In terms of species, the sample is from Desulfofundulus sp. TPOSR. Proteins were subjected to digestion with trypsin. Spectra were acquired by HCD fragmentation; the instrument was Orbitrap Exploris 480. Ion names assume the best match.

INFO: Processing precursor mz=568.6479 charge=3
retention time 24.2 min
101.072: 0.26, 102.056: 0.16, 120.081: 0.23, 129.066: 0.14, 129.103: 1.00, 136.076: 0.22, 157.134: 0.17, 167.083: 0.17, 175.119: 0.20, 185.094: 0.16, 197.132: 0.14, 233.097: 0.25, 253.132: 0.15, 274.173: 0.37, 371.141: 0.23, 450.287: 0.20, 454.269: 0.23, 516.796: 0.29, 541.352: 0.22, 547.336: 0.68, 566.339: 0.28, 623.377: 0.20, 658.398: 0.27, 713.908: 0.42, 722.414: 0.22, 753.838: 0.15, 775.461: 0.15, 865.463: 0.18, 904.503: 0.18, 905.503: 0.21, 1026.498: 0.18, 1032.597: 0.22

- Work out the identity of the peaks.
    175.119 y1
  450.287 y3
  547.336 y4
  274.173 y4++
  775.461 y6
  904.503 y7
  1032.597 y8
  516.796 y8++
  566.339 y9++
  658.398 y11++
  722.414 y12++
  713.908 y12-NH3++
  371.141 b3-H2O
  1026.498 b9-H2O
  102.056 a1
  233.097 a2
  101.072 imm Q
  120.081 imm F

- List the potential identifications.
  EMQAIVKEDLPFKR
Match confidence: 99%

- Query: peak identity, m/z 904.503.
  That's y7 at m/z 904.503, in other words the last 7 residues (EDLPFKR), charge 1+.

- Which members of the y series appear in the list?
  y1, y3, y4, y6, y7, y8, y9, y11 and y12.

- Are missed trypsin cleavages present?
  The count is 2, after K7 and K13.